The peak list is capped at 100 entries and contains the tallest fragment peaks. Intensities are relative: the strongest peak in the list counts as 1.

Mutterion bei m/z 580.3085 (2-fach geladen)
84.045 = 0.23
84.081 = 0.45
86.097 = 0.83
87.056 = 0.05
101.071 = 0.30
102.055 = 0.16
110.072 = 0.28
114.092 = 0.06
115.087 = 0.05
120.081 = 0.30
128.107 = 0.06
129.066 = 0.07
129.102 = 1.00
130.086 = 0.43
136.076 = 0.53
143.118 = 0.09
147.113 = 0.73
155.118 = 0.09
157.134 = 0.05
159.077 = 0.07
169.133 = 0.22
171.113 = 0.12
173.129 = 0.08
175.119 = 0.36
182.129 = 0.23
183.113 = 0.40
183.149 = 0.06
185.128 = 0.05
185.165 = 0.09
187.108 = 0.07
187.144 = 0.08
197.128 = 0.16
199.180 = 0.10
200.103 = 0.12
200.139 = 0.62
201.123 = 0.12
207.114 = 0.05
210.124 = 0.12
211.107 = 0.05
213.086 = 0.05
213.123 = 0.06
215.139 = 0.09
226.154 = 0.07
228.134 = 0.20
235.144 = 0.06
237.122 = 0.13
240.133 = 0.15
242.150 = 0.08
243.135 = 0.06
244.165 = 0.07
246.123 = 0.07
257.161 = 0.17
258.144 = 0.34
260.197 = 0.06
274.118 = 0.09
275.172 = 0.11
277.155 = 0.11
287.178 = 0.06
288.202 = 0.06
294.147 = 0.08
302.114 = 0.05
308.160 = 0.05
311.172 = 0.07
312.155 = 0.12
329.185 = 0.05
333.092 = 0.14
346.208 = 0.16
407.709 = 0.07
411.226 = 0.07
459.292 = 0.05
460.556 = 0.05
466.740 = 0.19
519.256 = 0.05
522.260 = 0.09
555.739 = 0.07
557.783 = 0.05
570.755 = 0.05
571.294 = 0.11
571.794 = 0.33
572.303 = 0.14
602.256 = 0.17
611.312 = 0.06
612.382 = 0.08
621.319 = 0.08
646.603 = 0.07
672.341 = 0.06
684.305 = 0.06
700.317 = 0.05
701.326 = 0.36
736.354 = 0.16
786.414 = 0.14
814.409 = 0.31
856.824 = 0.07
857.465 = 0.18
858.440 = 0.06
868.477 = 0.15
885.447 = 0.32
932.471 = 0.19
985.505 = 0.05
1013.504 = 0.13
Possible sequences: {"QVPVDVVEM[Oxidation]K": "90%"}
Modified residues: oxidation on M9
Matched intensity: 39%
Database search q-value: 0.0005
Protein: Eukaryotic translation initiation factor 3 subunit B (Eif3b, Q8JZQ9)
Protein positions: 542-551
Neutral mass: 1158.602 Da
Order not shown by the fragments: Q1-V2, P3-V4, V7-E8
Assigned peaks: y(1)-H2O at 129.102 | y(1) at 147.113 | a(2) at 200.139 | imm. K-NH3 at 84.081 | y(1)-NH3 at 130.086 | prec-NH3++ at 571.794 | a(1) at 101.071 | imm. E-H2O at 84.045 | b(2) at 228.134 | y(8)++ at 466.740 | y(8) at 932.471 | imm. E at 102.055 | y(6) at 736.354 | y(8)-CH4SO at 868.477 | b(9) at 1013.504 | b(2)-H2O at 210.124 | PVD internal at 312.155 | prec-H2O++ at 571.294 | y(4) at 522.260 | y(2) at 294.147 | y(5) at 621.319 | y(5)++ at 311.172 | VPVD internal at 411.226 | a(9) at 985.505 | b(2)-NH3 at 211.107 | b(3)-NH3 at 308.160

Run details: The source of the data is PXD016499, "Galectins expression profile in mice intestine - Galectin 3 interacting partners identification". This one is from Mus musculus. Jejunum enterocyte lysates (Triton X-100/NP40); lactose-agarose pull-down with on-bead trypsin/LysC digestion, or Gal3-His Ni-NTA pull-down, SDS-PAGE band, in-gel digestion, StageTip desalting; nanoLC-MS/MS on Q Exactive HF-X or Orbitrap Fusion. Sample details: strain: C57BL/6; material: jejunum enterocytes. Digestion was done with trypsin. These are HCD spectra.